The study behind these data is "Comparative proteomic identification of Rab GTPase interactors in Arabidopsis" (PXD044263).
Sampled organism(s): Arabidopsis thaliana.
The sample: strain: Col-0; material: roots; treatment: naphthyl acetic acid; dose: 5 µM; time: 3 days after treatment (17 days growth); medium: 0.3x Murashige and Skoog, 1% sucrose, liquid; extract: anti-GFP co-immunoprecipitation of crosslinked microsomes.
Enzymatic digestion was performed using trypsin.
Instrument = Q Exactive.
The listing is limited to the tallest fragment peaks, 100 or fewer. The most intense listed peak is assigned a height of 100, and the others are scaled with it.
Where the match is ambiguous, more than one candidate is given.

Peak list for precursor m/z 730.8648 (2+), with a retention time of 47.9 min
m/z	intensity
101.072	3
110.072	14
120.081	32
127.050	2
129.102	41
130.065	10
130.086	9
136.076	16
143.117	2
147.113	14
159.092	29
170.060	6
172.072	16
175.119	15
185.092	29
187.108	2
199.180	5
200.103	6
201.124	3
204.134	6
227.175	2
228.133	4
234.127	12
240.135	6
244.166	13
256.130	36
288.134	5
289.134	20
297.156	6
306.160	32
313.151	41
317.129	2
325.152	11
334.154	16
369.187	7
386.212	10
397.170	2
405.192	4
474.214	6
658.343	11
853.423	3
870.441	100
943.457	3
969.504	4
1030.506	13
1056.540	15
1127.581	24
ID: WFASVPASTQPNR (confident, 99%)
Calculated mass: 1459.7208 Da | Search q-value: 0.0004 | Residues the ladder does not order: W1-F2, P6-Q10, P11-N12
Peak identities: imm Q = 101.072, imm F = 120.081, imm W = 159.092, y(1) = 175.119, internal-SV = 187.108, internal-PAS = 256.130, a(2) = 306.160, b(2) = 334.154, y(3)-NH3 = 369.187, y(3) = 386.212, b(3) = 405.192, b(4)-H2O = 474.214, y(8)-NH3 = 853.423, y(8) = 870.441, y(9) = 969.504, y(10) = 1056.540, y(11) = 1127.581